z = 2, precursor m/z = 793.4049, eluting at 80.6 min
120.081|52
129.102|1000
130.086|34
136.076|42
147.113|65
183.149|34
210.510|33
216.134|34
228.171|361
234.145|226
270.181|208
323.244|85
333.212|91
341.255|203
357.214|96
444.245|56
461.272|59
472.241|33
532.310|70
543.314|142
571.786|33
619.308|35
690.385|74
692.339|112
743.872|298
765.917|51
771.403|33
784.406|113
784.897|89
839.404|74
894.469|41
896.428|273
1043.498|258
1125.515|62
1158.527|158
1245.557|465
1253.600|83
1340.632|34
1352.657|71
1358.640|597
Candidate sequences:
1. VKLSDFGFC(+57.02)AQVSK: very high
Mods: carbamidomethylation on C9
Mass error: -1.1 ppm
Matched intensity: 89%
From protein: Serine/threonine-protein kinase PAK 4 (PAK4, O96013)
Protein positions: 454-467
Taxon: Homo sapiens
Observed mass: 1584.795 Da
Fragment annotation:
120.081|52 "Imm-F"
129.102|1000 "y1-18"
130.086|34 "y1-17"
136.076|42 "?"
147.113|65 "y1"
183.149|34 "?"
210.510|33 "?"
216.134|34 "y2-18"
228.171|361 "b2"
234.145|226 "y2"
270.181|208 "?"
323.244|85 "b3-18"
333.212|91 "y3"
341.255|203 "b3"
357.214|96 "?"
444.245|56 "y4-17"
461.272|59 "y4"
472.241|33 "?"
532.310|70 "y5"
543.314|142 "b5"
571.786|33 "?"
619.308|35 "?"
690.385|74 "b6"
692.339|112 "y6"
743.872|298 "y13^2"
765.917|51 "?"
771.403|33 "?"
784.406|113 "precursor-18^2"
784.897|89 "precursor-17^2"
839.404|74 "y7"
894.469|41 "b8"
896.428|273 "y8"
1043.498|258 "y9"
1125.515|62 "?"
1158.527|158 "y10"
1245.557|465 "y11"
1253.600|83 "b11"
1340.632|34 "y12-18"
1352.657|71 "b12"
1358.640|597 "y12"

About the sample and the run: Species: Homo sapiens. The proteins underwent trypsin digestion. The spectra were recorded with HCD fragmentation.